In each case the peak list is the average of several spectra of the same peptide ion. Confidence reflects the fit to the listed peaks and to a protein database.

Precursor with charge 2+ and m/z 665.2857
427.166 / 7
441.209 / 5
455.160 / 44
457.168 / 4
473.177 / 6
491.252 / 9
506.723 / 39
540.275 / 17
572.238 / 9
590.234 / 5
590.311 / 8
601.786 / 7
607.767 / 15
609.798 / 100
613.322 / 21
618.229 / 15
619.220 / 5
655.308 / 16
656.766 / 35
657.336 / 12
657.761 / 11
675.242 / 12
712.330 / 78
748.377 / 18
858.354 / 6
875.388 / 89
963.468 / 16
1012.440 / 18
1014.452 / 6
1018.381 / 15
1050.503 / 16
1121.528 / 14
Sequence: DAMHYGDVEHR (99%)
Chemical formula: C55H80N18O19S
Monoisotopic mass: 1328.5568 Da
Share of listed intensity explained: 63%
Residues the ladder does not order: H10-R11
Peak assignments:
| m/z | ion |
|---|---|
| 427.166 | a4+ |
| 441.209 | y3+ |
| 455.160 | b4+ |
| 506.723 | y8++ |
| 540.275 | y4+ |
| 572.238 | y9++ |
| 590.234 | a5+ |
| 607.767 | y10++ |
| 618.229 | b5+ |
| 655.308 | y5+ |
| 656.766 | precursor-NH3++ |
| 675.242 | b6+ |
| 712.330 | y6+ |
| 858.354 | y7-NH3+ |
| 875.388 | y7+ |
| 1012.440 | y8+ |
| 1018.381 | b9+ |

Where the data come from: Sample origin: Zea mays. The fragments were produced by CID.